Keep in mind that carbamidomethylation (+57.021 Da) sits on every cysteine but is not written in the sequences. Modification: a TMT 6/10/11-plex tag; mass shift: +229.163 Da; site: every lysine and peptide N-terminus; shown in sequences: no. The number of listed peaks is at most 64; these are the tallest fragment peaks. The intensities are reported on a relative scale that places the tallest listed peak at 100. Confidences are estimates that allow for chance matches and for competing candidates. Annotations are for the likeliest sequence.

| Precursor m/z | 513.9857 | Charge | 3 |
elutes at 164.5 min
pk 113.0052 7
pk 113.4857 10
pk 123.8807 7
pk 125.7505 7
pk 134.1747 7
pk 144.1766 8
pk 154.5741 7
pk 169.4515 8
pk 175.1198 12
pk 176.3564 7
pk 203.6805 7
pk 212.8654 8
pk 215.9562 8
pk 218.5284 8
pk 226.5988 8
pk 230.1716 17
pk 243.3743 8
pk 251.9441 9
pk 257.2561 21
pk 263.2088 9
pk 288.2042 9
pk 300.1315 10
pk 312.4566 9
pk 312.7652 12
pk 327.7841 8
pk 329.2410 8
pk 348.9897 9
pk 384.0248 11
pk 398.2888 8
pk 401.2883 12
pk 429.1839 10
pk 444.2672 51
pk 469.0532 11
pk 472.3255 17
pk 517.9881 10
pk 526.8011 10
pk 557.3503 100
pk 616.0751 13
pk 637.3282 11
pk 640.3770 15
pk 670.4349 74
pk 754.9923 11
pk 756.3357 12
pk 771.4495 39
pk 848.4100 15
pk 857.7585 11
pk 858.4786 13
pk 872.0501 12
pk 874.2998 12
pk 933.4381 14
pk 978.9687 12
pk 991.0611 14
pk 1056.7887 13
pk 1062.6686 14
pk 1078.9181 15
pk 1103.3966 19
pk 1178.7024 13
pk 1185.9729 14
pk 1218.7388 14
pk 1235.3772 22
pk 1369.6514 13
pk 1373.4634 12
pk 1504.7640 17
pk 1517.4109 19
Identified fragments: {"175.12": "y1", "288.20": "y2", "401.29": "y3", "472.33": "y4", "771.45": "y7", "329.24": "b1", "444.27": "b2", "557.35": "b3", "670.43": "b4", "640.38": "y6-NH3", "300.13": "internal-NNA", "230.17": "whole tag"}
ID: VDLLVNNAAIIR (confidence 99%)
Modifications: only the fixed ones | Calculated monoisotopic mass: 1538.9347 Da | Explained intensity: 38% | Bond coverage: 9 of 11 | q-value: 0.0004 | Order not shown by the fragments: N6-A8

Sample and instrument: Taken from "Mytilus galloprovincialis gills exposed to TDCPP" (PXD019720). Sampled organism(s): Mytilus galloprovincialis. Sample conditions: run type: fraction series; material: gills; mixed conditions: control, solvent control (acetone) and TDCPP 10 µg/L at 7 and 28 days; extract: high pH reversed-phase peptide fraction; fraction: fraction 7. For digestion, trypsin was used. Acquisition was done on LTQ Orbitrap Elite.